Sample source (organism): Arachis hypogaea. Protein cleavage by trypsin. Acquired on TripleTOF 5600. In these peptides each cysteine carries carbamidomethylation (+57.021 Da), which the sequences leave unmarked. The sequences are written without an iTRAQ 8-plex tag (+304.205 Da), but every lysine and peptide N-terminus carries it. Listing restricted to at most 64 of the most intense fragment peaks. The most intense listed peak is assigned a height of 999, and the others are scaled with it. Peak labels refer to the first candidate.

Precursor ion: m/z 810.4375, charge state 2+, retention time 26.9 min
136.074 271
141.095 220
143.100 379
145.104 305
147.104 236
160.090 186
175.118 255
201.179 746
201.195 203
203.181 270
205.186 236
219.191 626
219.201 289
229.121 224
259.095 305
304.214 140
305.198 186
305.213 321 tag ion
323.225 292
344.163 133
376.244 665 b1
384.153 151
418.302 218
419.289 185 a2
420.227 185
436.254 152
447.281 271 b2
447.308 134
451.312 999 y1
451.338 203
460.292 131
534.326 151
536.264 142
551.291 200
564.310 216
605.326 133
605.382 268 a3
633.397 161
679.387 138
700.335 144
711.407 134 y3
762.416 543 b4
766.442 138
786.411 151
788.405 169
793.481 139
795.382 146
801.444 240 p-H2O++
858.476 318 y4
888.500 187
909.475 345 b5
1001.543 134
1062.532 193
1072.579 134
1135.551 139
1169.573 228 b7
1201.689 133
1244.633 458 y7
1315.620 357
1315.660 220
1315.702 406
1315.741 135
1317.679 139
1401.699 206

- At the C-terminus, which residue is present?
  It is lysine (K).

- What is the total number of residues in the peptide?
  8 residues in total.

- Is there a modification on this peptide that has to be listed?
  None to report.

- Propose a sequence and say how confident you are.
  1. AAWEFMEK - fairly confident